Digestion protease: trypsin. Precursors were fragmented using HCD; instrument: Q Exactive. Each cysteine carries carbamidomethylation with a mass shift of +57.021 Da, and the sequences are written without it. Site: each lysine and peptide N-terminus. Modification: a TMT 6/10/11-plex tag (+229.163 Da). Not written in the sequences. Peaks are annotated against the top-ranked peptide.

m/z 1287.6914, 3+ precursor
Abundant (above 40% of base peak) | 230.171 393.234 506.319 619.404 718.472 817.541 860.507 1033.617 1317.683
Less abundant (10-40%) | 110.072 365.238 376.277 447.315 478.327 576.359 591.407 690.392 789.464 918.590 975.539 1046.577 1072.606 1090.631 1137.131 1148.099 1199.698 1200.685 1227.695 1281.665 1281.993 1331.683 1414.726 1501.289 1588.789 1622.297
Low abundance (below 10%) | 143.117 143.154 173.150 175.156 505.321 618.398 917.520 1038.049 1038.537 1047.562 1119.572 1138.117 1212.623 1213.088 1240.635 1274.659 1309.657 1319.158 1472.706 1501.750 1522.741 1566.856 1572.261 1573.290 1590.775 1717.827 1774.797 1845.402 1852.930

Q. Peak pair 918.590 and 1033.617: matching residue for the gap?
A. The step is 115.027; aspartate (D) has residue mass 115.027 and matches it.

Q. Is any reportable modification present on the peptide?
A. The answer is no.

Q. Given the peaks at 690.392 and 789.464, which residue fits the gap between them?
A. A residue mass of 99.068, that of valine (V), matches the observed gap of 99.072.

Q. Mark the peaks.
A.
| m/z | ion |
|---|---|
| 110.072 | Imm-H |
| 230.171 | cleaved tag |
| 365.238 | a(1) |
| 376.277 | y(1) |
| 393.234 | b(1) |
| 447.315 | y(2) |
| 478.327 | a(2) |
| 506.319 | b(2) |
| 576.359 | y(3) |
| 591.407 | a(3) |
| 619.404 | b(3) |
| 690.392 | y(4) |
| 718.472 | b(4) |
| 789.464 | y(5) |
| 817.541 | b(5) |
| 860.507 | y(6) |
| 918.590 | b(6) |
| 975.539 | y(7) |
| 1033.617 | b(7) |
| 1038.049 | y(15)++ |
| 1072.606 | b(15)++ |
| 1090.631 | b(8) |
| 1119.572 | y(16)++ |
| 1137.131 | b(16)++ |
| 1148.099 | y(17)++ |
| 1199.698 | a(9) |
| 1212.623 | y(18)++ |
| 1227.695 | b(9) |
| 1274.659 | y(10) |
| 1281.665 | p-H2O+++ |
| 1281.993 | p-NH3+++ |
| 1317.683 | y(20)++ |
| 1331.683 | y(11) |
| 1414.726 | y(22)++ |
| 1501.289 | b(23)++ |
| 1522.741 | y(24)++ |
| 1566.856 | b(12) |
| 1588.789 | y(13) |
| 1717.827 | y(14) |

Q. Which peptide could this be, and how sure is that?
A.
* YLIVVTDGHPLEGYKEPCGGLEDAVNEAK	confident, 99%

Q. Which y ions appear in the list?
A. y1, y2, y3, y4, y5, y6, y7, y10, y11, y13, y14, y15, y16, y17, y18, y20, y22 and y24.

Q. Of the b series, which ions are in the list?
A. b1, b2, b3, b4, b5, b6, b7, b8, b9, b12, b15, b16 and b23.

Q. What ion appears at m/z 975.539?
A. m/z 975.539, ion y(7), the last 7 residues (DAVNEAK), charge 1+.

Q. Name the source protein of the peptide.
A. Collagen alpha-1(VI) chain (COL6A1, P12109), residues 152 to 180.